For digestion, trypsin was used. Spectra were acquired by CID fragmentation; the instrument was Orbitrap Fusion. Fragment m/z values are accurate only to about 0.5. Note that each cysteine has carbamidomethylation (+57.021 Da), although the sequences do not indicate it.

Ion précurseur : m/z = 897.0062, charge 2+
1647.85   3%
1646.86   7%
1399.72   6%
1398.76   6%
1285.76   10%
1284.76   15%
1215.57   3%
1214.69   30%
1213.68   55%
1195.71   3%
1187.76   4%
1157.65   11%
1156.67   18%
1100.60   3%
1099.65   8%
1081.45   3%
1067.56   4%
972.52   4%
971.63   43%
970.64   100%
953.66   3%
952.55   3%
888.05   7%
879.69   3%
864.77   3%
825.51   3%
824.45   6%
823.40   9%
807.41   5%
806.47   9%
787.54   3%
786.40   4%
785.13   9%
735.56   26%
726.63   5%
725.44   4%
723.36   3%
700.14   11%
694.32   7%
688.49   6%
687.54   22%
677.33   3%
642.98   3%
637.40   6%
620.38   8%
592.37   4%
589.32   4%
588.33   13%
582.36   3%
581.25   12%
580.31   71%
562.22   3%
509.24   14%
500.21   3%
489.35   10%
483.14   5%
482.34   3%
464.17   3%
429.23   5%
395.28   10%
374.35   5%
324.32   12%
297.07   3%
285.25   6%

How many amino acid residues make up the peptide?
Number of residues: 18.

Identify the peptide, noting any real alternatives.
- [Gln->pyro-Glu]-QIVANAGGEPSVVVDKVK | 99%

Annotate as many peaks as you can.
374.35 [y3], 489.35 [y4], 588.33 [y5], 687.54 [y6], 786.40 [y7], 970.64 [y9], 1099.65 [y10], 1156.67 [y11], 1213.68 [y12], 1284.76 [y13], 642.98 [y13++], 1398.76 [y14], 700.14 [y14++], 735.56 [y15++], 785.13 [y16++], 324.32 [b3], 395.28 [b4], 509.24 [b5], 580.31 [b6], 637.40 [b7], 694.32 [b8], 823.40 [b9], 1646.86 [b17], 952.55 [y9-H2O], 1195.71 [y12-H2O], 562.22 [b6-H2O], 620.38 [b7-NH3], 677.33 [b8-NH3], 806.47 [b9-NH3], 1187.76 [b13-H2O], 888.05 [precursor-H2O++], 581.25 [b6 iso1], 589.32 [y5 iso1], 688.49 [y6 iso1], 807.41 [b9-NH3 iso1], 824.45 [b9 iso1], 971.63 [y9 iso1], 1100.60 [y10 iso1], 1157.65 [y11 iso1], 1214.69 [y12 iso1], 1285.76 [y13 iso1], 1399.72 [y14 iso1], 1647.85 [b17 iso1]